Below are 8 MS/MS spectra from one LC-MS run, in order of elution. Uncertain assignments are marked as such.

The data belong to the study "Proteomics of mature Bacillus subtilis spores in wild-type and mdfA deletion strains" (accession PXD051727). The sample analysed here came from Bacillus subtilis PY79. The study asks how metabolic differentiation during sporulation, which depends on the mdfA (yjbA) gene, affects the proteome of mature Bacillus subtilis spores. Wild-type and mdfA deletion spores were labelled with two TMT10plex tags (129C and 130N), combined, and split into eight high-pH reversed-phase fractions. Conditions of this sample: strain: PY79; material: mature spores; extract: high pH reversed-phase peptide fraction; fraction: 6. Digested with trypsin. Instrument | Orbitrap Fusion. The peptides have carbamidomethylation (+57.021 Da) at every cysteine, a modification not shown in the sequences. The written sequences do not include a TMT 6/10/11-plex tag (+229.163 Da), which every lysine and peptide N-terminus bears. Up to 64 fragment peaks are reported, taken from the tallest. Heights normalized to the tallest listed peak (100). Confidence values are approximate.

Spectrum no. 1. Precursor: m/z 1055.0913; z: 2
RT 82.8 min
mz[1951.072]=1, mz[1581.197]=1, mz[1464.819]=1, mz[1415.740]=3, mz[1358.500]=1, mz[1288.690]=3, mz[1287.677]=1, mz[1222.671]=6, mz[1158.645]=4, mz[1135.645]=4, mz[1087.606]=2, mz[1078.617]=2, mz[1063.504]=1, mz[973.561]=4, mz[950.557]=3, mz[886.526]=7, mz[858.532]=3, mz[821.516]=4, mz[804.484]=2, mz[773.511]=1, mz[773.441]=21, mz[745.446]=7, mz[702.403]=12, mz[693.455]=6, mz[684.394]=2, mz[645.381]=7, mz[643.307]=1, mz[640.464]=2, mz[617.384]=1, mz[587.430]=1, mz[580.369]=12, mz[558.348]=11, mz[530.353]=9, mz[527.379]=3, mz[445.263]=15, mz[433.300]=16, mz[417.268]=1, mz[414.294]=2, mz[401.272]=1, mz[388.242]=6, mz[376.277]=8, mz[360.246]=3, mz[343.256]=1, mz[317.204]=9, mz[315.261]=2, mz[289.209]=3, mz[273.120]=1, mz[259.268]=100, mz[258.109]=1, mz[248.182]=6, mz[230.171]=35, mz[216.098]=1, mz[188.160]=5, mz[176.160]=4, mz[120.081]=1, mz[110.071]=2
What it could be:
- SAGLSGAISGGAEQLFGK selected as M+1 (prob. 99%)
Intensity explained: 63%
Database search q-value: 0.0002
Residues the ladder does not order: none
Fragment ions: y1 at 376.277 | y2 at 433.300 | y3 at 580.369 | y4 at 693.455 | y5 at 821.516 | y6 at 950.557 | y8 at 1078.617 | y9 at 1135.645 | y10 at 1222.671 | b1 at 317.204 | b2 at 388.242 | b3 at 445.263 | b4 at 558.348 | b5 at 645.381 | b6 at 702.403 | b7 at 773.441 | b8 at 886.526 | b9 at 973.561 | b11 at 1087.606 | b12 at 1158.645 | b13 at 1287.677 | b14 at 1415.740 | y5-NH3 at 804.484 | b6-H2O at 684.394 | a1 at 289.209 | a2 at 360.246 | a3 at 417.268 | a4 at 530.353 | a5 at 617.384 | a7 at 745.446 | a8 at 858.532 | internal SGA at 216.098 | internal EQ at 258.109 | internal SGGA at 273.120 | immonium F at 120.081 | whole tag at 230.171 | b13 isotope at 1288.690

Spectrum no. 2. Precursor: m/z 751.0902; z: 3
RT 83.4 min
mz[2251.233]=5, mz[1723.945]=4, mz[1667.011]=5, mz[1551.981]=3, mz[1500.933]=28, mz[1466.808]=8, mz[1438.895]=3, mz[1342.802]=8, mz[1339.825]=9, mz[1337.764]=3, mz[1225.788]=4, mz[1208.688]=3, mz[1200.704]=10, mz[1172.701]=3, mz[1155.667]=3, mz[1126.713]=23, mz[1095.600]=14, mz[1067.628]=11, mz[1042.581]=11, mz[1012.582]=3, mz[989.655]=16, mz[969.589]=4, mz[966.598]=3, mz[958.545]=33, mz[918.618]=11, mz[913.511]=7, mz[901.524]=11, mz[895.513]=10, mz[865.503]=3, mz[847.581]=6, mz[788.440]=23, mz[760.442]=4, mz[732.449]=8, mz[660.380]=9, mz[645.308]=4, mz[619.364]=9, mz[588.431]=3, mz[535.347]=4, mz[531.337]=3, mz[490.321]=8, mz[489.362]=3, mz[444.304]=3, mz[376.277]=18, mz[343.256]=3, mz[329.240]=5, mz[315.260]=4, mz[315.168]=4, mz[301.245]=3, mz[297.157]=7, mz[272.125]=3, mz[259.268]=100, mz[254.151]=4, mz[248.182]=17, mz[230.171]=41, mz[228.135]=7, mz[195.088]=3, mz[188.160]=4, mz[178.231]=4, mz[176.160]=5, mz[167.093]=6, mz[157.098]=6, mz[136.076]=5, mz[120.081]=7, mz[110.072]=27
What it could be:
- LTSEQIGHLFYLENK selected as M+1 (prob. 99%)
Intensity explained: 41%
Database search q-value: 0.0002
Residues the ladder does not order: none
Fragment ions: y1 at 376.277 | y2 at 490.321 | y3 at 619.364 | y4 at 732.449 | y5 at 895.513 | y6 at 1042.581 | y7 at 1155.667 | b1 at 343.256 | b2 at 444.304 | b3 at 531.337 | b4 at 660.380 | b5 at 788.440 | b6 at 901.524 | b7 at 958.545 | b8 at 1095.600 | b9 at 1208.688 | a1 at 315.260 | a5 at 760.442 | immonium H at 110.072 | immonium F at 120.081 | immonium Y at 136.076 | whole tag at 230.171

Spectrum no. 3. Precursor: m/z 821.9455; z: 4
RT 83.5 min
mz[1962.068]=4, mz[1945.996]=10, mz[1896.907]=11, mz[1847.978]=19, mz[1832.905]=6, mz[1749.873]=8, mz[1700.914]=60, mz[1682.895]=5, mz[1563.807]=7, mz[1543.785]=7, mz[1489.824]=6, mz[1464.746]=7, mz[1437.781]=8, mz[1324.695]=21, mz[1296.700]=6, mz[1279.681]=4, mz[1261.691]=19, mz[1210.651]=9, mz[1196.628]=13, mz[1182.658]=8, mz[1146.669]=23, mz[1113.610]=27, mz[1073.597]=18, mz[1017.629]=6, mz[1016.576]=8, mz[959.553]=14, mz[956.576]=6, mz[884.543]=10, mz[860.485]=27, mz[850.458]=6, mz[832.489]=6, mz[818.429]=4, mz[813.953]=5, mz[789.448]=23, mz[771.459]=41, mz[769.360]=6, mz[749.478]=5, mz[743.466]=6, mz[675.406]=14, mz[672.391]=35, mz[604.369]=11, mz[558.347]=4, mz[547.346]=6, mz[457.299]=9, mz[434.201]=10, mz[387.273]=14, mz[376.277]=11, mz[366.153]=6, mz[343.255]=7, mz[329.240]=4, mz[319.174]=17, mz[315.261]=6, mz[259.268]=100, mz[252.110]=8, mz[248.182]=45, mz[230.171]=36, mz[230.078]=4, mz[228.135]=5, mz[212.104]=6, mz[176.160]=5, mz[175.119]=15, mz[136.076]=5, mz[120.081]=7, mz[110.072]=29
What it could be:
- IGFGANAVGGHNLFPNLN(+0.98)DETGKDLVR (prob. 70%)
- IGFGANAVGGHNLFPNLNDETGKDLVR selected as M+1 (prob. 15%)
- IGFGANAVGGHNLFPN(+0.98)LNDETGKDLVR (prob. 10%)
Fragment ions, taking the likeliest candidate: y1 at 175.119 | y3 at 387.273 | y7 at 1017.629 | y8 at 1146.669 | y9 at 1261.691 | y13 at 1700.914 | y14 at 1847.978 | b1 at 343.255 | b3 at 547.346 | b4 at 604.369 | b5 at 675.406 | b6 at 789.448 | b7 at 860.485 | b8 at 959.553 | b9 at 1016.576 | b10 at 1073.597 | b11 at 1210.651 | b12 at 1324.695 | b13 at 1437.781 | y13-H2O at 1682.895 | a1 at 315.261 | a7 at 832.489 | a11 at 1182.658 | a12 at 1296.700 | internal PN at 212.104 | internal NL at 228.135 | internal HN at 252.110 | internal GGHN at 366.153 | immonium H at 110.072 | immonium F at 120.081 | whole tag at 230.171

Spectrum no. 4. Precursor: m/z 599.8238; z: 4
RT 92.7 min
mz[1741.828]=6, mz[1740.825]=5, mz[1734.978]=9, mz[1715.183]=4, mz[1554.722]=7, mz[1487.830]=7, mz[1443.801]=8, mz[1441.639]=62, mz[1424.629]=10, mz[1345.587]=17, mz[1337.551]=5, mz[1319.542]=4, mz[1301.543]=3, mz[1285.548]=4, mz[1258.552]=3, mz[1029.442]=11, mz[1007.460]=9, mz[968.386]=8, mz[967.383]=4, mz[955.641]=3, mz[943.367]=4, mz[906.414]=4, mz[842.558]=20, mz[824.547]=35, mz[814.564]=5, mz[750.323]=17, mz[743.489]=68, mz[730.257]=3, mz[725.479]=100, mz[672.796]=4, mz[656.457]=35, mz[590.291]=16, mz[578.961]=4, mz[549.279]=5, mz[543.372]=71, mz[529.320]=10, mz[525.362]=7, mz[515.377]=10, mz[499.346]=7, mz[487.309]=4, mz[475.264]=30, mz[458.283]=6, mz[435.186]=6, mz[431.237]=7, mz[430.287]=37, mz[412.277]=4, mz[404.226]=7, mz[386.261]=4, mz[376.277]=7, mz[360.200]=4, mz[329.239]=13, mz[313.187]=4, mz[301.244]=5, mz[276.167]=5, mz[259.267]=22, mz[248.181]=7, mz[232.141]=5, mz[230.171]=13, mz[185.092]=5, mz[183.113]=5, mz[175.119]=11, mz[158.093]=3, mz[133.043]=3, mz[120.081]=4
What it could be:
- VTIISVIPSIDTGVCDAQTR + a sodium ion in place of a proton (+21.982 Da) (site open) (prob. 90%)
Fragment ions: y1 at 175.119 | y2 at 276.167 | y3 at 404.226 | y4 at 475.264 | y5 at 590.291 | y6 at 750.323 | y8 at 906.414 | y9 at 1007.460 | y12++ at 672.796 | y13 at 1441.639 | y14 at 1554.722 | y16 at 1740.825 | b1 at 329.239 | b2 at 430.287 | b3 at 543.372 | b4 at 656.457 | b5 at 743.489 | b6 at 842.558 | b7 at 955.641 | y1-NH3 at 158.093 | b2-H2O at 412.277 | b3-H2O at 525.362 | b5-H2O at 725.479 | b6-H2O at 824.547 | a1 at 301.244 | a3 at 515.377 | a6 at 814.564 | internal PS at 185.092 | internal PSID(+21.98) at 435.186 | immonium C(cam) at 133.043 | whole tag at 230.171 | y16 isotope at 1741.828

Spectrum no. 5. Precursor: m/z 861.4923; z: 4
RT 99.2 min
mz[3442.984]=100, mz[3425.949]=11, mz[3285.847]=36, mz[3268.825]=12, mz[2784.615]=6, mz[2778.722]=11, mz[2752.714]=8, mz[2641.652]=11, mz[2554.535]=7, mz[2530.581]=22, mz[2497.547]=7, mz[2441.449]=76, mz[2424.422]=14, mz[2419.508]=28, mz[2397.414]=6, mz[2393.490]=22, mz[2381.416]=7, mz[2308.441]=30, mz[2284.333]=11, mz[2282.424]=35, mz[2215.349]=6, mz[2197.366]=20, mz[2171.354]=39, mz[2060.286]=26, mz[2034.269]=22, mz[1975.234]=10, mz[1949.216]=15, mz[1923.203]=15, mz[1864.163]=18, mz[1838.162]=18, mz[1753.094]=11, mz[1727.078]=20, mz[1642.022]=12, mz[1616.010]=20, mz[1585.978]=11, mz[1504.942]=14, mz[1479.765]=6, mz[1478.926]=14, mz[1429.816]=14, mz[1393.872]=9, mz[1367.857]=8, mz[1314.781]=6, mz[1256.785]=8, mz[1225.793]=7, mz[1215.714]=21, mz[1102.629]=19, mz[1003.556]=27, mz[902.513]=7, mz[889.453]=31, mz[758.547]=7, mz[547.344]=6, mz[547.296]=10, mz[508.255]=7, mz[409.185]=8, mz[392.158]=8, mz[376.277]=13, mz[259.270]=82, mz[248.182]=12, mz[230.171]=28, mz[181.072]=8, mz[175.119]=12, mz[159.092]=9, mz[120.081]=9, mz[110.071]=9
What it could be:
- TSELNDIPEN(+0.98)FIVRPYVPQLEILKR (prob. 35%)
- TSELNDIPENFIVRPYVPQLEILKR selected as M+1 (prob. 25%)
Fragment ions, taking the likeliest candidate: y1 at 175.119 | y4 at 758.547 | y8 at 1225.793 | y16 at 2215.349 | y18 at 2441.449 | y19 at 2554.535 | b3 at 547.296 | b6 at 889.453 | b24 at 3268.825 | y18-NH3 at 2424.422 | immonium F at 120.081 | whole tag at 230.171

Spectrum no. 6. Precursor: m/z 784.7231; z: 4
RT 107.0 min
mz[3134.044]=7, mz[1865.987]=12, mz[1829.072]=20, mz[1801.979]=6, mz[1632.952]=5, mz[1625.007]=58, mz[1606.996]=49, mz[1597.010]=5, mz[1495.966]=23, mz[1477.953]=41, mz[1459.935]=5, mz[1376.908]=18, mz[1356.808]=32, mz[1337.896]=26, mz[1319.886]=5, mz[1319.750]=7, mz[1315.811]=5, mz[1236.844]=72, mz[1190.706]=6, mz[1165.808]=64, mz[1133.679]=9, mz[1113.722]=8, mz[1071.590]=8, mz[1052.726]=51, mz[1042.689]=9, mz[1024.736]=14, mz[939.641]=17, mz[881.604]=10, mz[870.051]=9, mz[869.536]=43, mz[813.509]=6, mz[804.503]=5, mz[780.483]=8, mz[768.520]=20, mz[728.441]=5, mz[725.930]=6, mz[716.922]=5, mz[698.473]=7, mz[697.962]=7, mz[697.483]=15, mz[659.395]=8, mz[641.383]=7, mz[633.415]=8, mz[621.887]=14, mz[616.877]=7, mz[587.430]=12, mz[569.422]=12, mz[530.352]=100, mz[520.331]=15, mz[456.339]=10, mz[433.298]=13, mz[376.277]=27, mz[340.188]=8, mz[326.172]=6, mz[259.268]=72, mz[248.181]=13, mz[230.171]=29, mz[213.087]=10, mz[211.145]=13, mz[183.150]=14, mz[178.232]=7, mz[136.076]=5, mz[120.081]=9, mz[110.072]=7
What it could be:
- KPVVGIIATGTELLNVSDPLEPGK selected as M+1 (prob. 98%)
Intensity explained: 65%
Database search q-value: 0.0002
Residues the ladder does not order: P2-G5, L13-V16, S17-D18, P19-L20
Fragment ions: y1 at 376.277 | y2 at 433.298 | y3 at 530.352 | y4 at 659.395 | y6 at 869.536 | y8 at 1071.590 | b1 at 587.430 | b5 at 939.641 | b6 at 1052.726 | b7 at 1165.808 | b8 at 1236.844 | b9 at 1337.896 | b10++ at 697.962 | b11 at 1495.966 | b12 at 1625.007 | b18++ at 1133.679 | y4-H2O at 641.383 | b9-H2O at 1319.886 | b10-H2O at 1376.908 | b11-H2O at 1477.953 | b12-H2O at 1606.996 | a6 at 1024.736 | a12 at 1597.010 | internal PL-CO at 183.150 | internal PL at 211.145 | internal DP at 213.087 | internal DPL at 326.172 | internal PLE at 340.188 | whole tag at 230.171

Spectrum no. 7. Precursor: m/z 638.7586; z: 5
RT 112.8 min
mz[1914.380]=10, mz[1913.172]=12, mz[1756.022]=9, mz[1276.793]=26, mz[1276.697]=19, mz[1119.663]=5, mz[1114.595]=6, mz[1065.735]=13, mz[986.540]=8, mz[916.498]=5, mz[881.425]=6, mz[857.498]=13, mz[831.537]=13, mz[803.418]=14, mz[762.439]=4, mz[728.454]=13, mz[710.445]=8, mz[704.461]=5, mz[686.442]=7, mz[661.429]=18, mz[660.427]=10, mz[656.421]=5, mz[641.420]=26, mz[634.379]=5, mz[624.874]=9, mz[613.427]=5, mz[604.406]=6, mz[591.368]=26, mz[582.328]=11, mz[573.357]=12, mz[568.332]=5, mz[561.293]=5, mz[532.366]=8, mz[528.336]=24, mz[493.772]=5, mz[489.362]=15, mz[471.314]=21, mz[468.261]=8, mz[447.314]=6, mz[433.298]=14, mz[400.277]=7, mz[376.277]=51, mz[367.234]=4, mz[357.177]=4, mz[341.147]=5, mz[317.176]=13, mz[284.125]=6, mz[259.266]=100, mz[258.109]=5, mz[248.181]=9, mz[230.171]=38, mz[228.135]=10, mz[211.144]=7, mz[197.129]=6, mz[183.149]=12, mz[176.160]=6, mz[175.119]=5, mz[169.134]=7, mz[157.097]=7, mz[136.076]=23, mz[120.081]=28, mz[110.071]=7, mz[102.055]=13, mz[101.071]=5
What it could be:
- GLAGLSEEQVAASVIAYEPIWAIGTGK selected as M+1 (prob. 90%)
Intensity explained: 41%
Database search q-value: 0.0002
Residues the ladder does not order: G1-L2, V10-I23, G24-T25
Fragment ions: y1 at 376.277 | y2 at 433.298 | y4 at 591.368 | b2 at 400.277 | b3 at 471.314 | b4 at 528.336 | b5 at 641.420 | b6 at 728.454 | b7 at 857.498 | b8 at 986.540 | b9 at 1114.595 | y4-H2O at 573.357 | y5-H2O at 686.442 | b6-H2O at 710.445 | a5 at 613.427 | internal EQV at 357.177 | internal PIWA at 468.261 | immonium Q at 101.071 | immonium E at 102.055 | immonium Y at 136.076 | whole tag at 230.171

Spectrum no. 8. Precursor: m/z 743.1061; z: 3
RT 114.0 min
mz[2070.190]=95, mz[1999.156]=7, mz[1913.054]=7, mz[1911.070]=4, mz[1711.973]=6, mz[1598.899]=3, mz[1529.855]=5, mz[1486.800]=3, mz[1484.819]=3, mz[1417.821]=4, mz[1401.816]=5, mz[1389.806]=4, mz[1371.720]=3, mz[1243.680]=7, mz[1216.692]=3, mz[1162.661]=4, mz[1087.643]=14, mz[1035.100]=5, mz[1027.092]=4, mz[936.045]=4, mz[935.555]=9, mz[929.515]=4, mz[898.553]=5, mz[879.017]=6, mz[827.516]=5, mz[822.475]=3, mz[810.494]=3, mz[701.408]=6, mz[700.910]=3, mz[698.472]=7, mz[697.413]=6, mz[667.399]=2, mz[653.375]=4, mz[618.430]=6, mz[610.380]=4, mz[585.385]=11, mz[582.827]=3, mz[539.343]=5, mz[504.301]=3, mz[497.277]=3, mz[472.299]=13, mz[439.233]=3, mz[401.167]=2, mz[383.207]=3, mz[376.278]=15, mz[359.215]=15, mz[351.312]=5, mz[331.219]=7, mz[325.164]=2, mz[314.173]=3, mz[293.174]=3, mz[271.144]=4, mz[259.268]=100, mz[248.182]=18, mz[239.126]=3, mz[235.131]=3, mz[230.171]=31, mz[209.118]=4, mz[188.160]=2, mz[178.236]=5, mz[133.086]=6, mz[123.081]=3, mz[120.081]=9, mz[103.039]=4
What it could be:
- EIIIEAIEAALISAYK + a sodium ion in place of a proton (+21.982 Da) (site open) (prob. 90%)
Fragment ions: y1 at 376.278 | y2 at 539.343 | y3 at 610.380 | y4 at 697.413 | y5 at 810.494 | y9 at 1216.692 | y11++ at 700.910 | y12 at 1529.855 | b1 at 359.215 | b2 at 472.299 | b3 at 585.385 | b4 at 698.472 | b5 at 827.516 | b6 at 898.553 | b8 at 1162.661 | b11 at 1417.821 | a1 at 331.219 | internal IEA at 314.173 | whole tag at 230.171